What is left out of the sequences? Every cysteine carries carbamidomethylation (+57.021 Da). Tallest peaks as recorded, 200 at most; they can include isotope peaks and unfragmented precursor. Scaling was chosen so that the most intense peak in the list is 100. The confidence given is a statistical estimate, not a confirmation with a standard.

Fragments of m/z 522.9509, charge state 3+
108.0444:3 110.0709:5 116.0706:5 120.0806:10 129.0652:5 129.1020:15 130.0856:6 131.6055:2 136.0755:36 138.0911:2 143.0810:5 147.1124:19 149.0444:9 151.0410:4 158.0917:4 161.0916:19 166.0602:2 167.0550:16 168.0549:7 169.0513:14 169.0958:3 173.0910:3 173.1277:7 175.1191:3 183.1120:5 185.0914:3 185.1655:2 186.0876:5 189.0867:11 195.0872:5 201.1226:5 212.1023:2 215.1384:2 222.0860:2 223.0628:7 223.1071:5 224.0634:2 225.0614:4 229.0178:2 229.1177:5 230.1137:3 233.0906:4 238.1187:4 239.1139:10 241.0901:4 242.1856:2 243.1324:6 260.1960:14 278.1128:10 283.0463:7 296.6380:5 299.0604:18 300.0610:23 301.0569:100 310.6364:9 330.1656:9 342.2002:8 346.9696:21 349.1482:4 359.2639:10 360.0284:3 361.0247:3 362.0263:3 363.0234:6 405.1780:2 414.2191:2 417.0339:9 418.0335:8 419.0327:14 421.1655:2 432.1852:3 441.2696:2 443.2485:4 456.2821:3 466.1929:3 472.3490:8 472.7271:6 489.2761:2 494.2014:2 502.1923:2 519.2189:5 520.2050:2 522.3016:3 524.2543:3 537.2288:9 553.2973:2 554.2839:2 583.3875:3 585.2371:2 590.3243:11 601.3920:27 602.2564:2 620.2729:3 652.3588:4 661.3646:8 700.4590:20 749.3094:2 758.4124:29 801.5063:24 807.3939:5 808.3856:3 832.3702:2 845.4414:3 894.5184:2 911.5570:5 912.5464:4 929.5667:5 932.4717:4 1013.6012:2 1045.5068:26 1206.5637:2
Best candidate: TSYNATQTVEIVLK (0.99)
Modified residues: none; Calculated monoisotopic mass: 1565.8301 Da; Bonds covered: 11 of 13; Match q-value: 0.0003; Protein: DUF541 domain-containing protein (SAMN05444388_11433, A0A1M6XYU0); Protein positions: 101-114; Measured neutral mass: 1565.831 Da; Order taken from the database: T1-S2, Y3-N4
Assignments: y(1) at 147.11 | y(2) at 260.20 | y(3) at 359.26 | y(4) at 472.35 | y(5) at 601.39 | y(6) at 700.46 | y(7) at 801.51 | y(8) at 929.57 | b(2) at 189.09 | b(4) at 466.19 | b(5) at 537.23 | y(1)-H2O at 129.10 | y(1)-NH3 at 130.09 | y(2)-H2O at 242.19 | y(8)-H2O at 911.56 | y(8)-NH3 at 912.55 | y(8)-H2O(2+) at 456.28 | b(5)-H2O at 519.22 | b(5)-NH3 at 520.21 | b(7)-NH3 at 749.31 | a(2) at 161.09 | internal TVE at 330.17 | internal VEI at 342.20 | internal YNA at 349.15 | internal VEIV at 441.27 | internal TVEI at 443.25 | Y immonium at 136.08

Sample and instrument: Sample organism: Flavobacterium johnsoniae. Recorded for this sample: strain: CJ1827 (streptomycin-resistant derivative of ATCC 17061); material: cell lysate; medium: Casitone Yeast Extract (CYE); extract: anti-GFP co-immunoprecipitation after DSSO cross-linking. Digest: trypsin. MS used: Q Exactive Plus. Multiply charged fragments may be listed at their singly charged m/z, since the data were charge-deconvoluted.